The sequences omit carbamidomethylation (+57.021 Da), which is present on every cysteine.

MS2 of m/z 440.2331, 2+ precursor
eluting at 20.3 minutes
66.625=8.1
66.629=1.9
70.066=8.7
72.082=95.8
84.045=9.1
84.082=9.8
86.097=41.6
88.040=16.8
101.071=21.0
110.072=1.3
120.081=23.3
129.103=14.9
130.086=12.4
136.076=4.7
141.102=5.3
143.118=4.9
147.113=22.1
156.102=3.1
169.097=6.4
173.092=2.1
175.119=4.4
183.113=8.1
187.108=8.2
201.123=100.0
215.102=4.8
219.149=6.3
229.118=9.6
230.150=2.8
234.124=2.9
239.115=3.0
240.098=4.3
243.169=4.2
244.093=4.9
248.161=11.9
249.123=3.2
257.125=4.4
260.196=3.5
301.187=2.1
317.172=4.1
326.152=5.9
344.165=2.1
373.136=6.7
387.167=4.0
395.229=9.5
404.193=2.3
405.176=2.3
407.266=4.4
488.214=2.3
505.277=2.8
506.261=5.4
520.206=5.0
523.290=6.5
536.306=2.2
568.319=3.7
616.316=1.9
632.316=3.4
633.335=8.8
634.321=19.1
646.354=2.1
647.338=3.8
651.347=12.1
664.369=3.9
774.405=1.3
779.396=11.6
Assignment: DLQQFTK
Confidence: 0.99
Could also be: -
Elemental formula: C39H62N10O13; Intensity explained: 58%; Backbone bonds with an ion: 5 of 6; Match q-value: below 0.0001; Protein match: Small ribosomal subunit protein uS3 (rpsC, Q1D769); Observed mass: 878.452 Da; Residues the ladder does not order: D1-L2
Interpreted peaks:
66.625=8.1 <none>
66.629=1.9 <none>
70.066=8.7 <none>
72.082=95.8 <none>
84.045=9.1 <Imm-Q-17>
84.082=9.8 <Imm-K-17>
86.097=41.6 <Imm-L/I>
88.040=16.8 <a(1)>
101.071=21.0 <Imm-Q>
110.072=1.3 <none>
120.081=23.3 <Imm-F>
129.103=14.9 <y(1)-18>
130.086=12.4 <y(1)-17>
136.076=4.7 <none>
141.102=5.3 <none>
143.118=4.9 <none>
147.113=22.1 <y(1)>
156.102=3.1 <none>
169.097=6.4 <none>
173.092=2.1 <none>
175.119=4.4 <none>
183.113=8.1 <none>
187.108=8.2 <none>
201.123=100.0 <a(2)>
215.102=4.8 <none>
219.149=6.3 <none>
229.118=9.6 <b(2)>
230.150=2.8 <y(2)-18>
234.124=2.9 <none>
239.115=3.0 <none>
240.098=4.3 <none>
243.169=4.2 <none>
244.093=4.9 <none>
248.161=11.9 <y(2)>
249.123=3.2 <FT internal>
257.125=4.4 <QQ internal>
260.196=3.5 <none>
301.187=2.1 <none>
317.172=4.1 <y(5)-18^2+>
326.152=5.9 <none>
344.165=2.1 <none>
373.136=6.7 <none>
387.167=4.0 <none>
395.229=9.5 <y(3)>
404.193=2.3 <QQF internal>
405.176=2.3 <none>
407.266=4.4 <none>
488.214=2.3 <none>
505.277=2.8 <y(4)-18>
506.261=5.4 <y(4)-17>
520.206=5.0 <none>
523.290=6.5 <y(4)>
536.306=2.2 <none>
568.319=3.7 <none>
616.316=1.9 <none>
632.316=3.4 <none>
633.335=8.8 <y(5)-18>
634.321=19.1 <y(5)-17>
646.354=2.1 <none>
647.338=3.8 <none>
651.347=12.1 <y(5)>
664.369=3.9 <none>
774.405=1.3 <none>
779.396=11.6 <none>

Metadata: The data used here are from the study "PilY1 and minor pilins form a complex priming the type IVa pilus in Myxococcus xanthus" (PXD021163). organism=Myxococcus xanthus DK 1622. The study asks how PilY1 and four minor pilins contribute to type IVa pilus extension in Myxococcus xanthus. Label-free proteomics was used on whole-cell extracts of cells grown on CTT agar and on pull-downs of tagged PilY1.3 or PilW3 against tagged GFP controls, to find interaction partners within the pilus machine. Recorded for this sample: strain: DK1622 derivative. The protease used was trypsin. These spectra were measured on Q Exactive.